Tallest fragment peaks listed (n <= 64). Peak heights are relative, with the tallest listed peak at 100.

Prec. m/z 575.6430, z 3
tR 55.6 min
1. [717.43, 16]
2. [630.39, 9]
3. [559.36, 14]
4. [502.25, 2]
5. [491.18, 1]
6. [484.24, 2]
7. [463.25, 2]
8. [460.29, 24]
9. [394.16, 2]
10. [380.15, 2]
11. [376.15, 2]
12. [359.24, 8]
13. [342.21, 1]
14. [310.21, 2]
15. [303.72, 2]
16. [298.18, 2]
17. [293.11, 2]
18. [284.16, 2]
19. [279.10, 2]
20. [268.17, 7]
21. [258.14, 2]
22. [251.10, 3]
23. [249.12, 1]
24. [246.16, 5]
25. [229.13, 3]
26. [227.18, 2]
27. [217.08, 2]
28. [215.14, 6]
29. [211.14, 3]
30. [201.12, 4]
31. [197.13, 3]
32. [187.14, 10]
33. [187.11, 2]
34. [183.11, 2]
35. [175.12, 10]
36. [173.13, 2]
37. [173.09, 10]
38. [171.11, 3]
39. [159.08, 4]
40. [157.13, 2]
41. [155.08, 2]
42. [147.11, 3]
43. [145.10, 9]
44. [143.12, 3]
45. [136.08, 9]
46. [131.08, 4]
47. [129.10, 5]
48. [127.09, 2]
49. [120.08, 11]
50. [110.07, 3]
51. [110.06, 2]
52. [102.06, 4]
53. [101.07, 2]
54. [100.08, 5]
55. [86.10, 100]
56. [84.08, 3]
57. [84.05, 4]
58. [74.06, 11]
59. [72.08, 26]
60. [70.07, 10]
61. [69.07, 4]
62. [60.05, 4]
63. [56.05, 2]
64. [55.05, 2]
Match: ATLTDYETISAVTIAR
Assignment confidence: high
Mods: none
Precursor mass error: +4.6 ppm
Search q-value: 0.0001
Protein match: Cell shape-determining protein MreC (mreC, A0A3F3H172)
Position in protein: 114-129
Species: Fructobacillus tropaeoli
Measured neutral mass: 1723.907 Da
Peak annotations:
86.10  immonium L/I
72.08  immonium V
460.29  y4
717.43  y7
559.36  y5
74.06  immonium T
187.14  internal TL-CO
173.09  b2
175.12  y1
136.08  immonium Y
145.10  a2
630.39  y6
359.24  y3
268.17  b3-H2O
215.14  internal TL
246.16  y2
159.08  internal SA
201.12  internal IS
131.08  internal SA-CO
102.06  immonium E
84.05  immonium E-H2O
60.05  immonium S
143.12  internal AV-CO
251.10  internal DY-CO
197.13  internal TL-H2O
229.13  y2-NH3
171.11  internal AV
293.11  internal YE
173.13  internal IS-CO
279.10  internal DY
155.08  b2-H2O
183.11  internal IS-H2O
376.15  internal YET-H2O
394.16  internal YET
258.14  internal SAV
217.08  internal TD
484.24  b5-H2O
502.25  b5
380.15  internal TDY
342.21  y3-NH3

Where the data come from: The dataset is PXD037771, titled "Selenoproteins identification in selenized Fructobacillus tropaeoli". Taxonomy: Fructobacillus tropaeoli. The sample: strain: CRL 2034; material: cell-free extract; medium: MRSf; time: 24 h growth; extract: size-exclusion chromatography selenium peak fraction, trypsin digest. Proteolysis: trypsin. Instrument: Q Exactive HF (fragmentation by HCD).